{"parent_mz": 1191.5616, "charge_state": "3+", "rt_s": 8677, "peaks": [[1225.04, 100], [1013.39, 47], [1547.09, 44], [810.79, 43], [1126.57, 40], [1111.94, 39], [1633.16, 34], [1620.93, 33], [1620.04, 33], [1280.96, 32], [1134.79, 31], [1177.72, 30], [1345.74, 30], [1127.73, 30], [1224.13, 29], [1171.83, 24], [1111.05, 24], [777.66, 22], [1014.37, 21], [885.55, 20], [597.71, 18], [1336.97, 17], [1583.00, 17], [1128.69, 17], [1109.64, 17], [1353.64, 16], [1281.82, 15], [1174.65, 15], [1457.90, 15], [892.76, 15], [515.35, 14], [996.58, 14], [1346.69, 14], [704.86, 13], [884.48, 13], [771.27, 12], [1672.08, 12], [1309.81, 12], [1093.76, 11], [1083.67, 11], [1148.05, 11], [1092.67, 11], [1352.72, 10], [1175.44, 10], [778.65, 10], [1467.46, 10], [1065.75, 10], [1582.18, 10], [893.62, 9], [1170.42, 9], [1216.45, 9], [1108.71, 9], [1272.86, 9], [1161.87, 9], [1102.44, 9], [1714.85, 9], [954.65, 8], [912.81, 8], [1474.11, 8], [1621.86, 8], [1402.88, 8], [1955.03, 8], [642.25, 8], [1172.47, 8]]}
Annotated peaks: 1013.39 = y18++ or b8, 810.79 = y14++ or y22-H2O+++, 1126.57 = b9, 1620.93 = y14 isotope, 1620.04 = y14, 1280.96 = y23++, 1127.73 = b9 isotope, 1224.13 = y22++, 1111.05 = y20++, 777.66 = y6, 597.71 = y10++, 892.76 = y7, 515.35 = y4, 884.48 = b7, 771.27 = b6, 1083.67 = b19++, 1092.67 = y9, 1352.72 = b11, 778.65 = y6 isotope, 1582.18 = y28++, 893.62 = y7 isotope, 1108.71 = b9-H2O, 912.81 = y16++, 642.25 = b5
Peptide: [Carbamyl]-EHTAC[Carbamidomethyl]EIELPEPVSNGFPDVDTSIDFDVLRK (fairly high, 85%); something else (very low, 15%)
Modified residues: carbamylation on the N-terminus and carbamidomethylation on C5; Elemental formula: C155H238N40O55S; Calculated mass: 3571.6777 Da; Error: -4.1 ppm; Intensity explained: 41%; Backbone bonds with an ion: 15 of 30; Protein: 2-oxoglutarate dehydrogenase E1 component (odhA, P23129); Residues: 530-560; Species: Bacillus subtilis; Stretches of unproven order: E1-T3, A4-C5, P10-E11, P12-N15, G16-F17, P18-D19, V20-D21, S23-I24, F26-D27, V28-K31

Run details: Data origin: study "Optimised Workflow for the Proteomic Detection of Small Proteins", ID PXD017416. The analysed material came from Bacillus subtilis subsp. subtilis str. 168. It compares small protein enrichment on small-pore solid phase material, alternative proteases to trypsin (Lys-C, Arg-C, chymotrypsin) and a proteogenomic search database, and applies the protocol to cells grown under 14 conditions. The sample: strain: 168 trp+; material: cells; extract: Lys-C digest; method: LTQ Orbitrap Elite, CID. Digestion: trypsin. The fragmentation method was CID. Fragments were measured at unit resolution, so match them within 0.5 m/z.